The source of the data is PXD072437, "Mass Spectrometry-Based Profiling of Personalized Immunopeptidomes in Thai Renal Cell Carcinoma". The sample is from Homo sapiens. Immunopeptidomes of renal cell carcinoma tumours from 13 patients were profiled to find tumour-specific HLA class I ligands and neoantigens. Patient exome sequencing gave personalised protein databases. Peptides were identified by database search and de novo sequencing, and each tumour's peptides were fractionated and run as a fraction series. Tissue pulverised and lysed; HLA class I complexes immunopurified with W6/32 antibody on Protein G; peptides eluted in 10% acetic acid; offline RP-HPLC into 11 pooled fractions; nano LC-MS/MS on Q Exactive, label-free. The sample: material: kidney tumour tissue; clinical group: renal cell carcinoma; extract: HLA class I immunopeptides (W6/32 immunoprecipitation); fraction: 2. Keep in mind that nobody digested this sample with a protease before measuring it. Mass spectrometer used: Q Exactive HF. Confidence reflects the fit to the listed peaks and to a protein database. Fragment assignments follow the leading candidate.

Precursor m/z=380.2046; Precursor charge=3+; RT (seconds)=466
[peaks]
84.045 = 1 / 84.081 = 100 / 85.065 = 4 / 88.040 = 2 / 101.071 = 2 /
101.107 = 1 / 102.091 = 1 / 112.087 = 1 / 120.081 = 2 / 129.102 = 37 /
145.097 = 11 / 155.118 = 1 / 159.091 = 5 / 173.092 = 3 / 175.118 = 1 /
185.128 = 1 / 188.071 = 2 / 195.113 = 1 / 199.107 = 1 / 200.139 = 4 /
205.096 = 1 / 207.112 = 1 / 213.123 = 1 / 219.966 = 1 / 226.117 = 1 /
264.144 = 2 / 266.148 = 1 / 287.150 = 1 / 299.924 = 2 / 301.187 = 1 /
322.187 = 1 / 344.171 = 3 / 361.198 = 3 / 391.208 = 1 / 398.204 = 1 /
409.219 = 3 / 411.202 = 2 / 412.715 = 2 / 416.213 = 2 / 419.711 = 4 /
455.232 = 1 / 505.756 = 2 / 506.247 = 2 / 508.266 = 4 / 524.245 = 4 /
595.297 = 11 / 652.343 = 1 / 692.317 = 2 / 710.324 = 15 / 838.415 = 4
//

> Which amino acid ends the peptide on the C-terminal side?
W (tryptophan).

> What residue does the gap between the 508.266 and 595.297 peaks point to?
The spacing of 87.031 matches serine (S), whose residue mass is 87.032.

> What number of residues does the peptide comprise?
9 residues.

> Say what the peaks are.
imm K-NH3 84.081, imm D 88.040, a1+ 101.107, imm R-NH3 112.087, imm F 120.081, imm W 159.091, y1+ 205.096, b2-NH3+ 213.123, b5-NH3++ 264.144, b3+ 301.187, y2-NH3+ 344.171, y2+ 361.198, int. SFR 391.208, y6-NH3++ 411.202, int. TAKD 416.213, y6++ 419.711, y7++ 455.232, y8++ 505.756, y3+ 508.266, y4+ 595.297, y5-H2O+ 692.317, y5+ 710.324, y6+ 838.415

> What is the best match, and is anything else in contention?
KTAKDSFRW - 99%

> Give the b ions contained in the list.
b3.

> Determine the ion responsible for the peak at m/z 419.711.
m/z 419.711 is y6++: the last 6 residues (KDSFRW), charge 2+.

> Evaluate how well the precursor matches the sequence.
From the calculated m/z, 380.2050, an error of -1.0 ppm follows.

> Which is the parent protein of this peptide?
C-type lectin domain family 18 member A (CLEC18A, A5D8T8), residues 376 to 384 (other genes whose proteins hold it: 2).